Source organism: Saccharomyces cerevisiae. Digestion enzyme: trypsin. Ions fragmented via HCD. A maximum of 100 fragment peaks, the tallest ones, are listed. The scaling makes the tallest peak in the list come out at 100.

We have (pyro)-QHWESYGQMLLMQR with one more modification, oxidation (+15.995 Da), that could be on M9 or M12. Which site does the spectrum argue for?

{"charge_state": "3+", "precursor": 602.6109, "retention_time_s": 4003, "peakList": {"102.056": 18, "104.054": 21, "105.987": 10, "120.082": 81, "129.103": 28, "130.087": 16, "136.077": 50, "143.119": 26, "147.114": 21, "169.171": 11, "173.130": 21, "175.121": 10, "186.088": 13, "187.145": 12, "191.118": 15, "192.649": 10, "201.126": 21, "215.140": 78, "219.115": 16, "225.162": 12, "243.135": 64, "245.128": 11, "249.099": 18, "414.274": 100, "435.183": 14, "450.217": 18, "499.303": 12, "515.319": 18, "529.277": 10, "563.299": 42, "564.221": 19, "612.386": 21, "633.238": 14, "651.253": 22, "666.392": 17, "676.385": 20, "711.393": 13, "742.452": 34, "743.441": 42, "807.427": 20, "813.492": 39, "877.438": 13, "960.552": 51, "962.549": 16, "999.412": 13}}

The site of modification is M12; the peptide is (pyro)-QHWESYGQMLLM(ox)QR. M12, not M9, is consistent with y3 at 450.217, y4 at 563.299 and y5 at 676.385.

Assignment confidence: 0.99
Ion assignments: 102.06 is Imm-E, 104.05 is Imm-M, 136.08 is Imm-Y, 175.12 is y1, 249.10 is b2, 435.18 is b3, 450.22 is y3, 499.30 is y4-CH4SO, 563.30 is y4, 564.22 is b4, 612.39 is y5-CH4SO, 633.24 is b5-H2O, 651.25 is b5, 676.39 is y5, 807.43 is y6, 999.41 is b8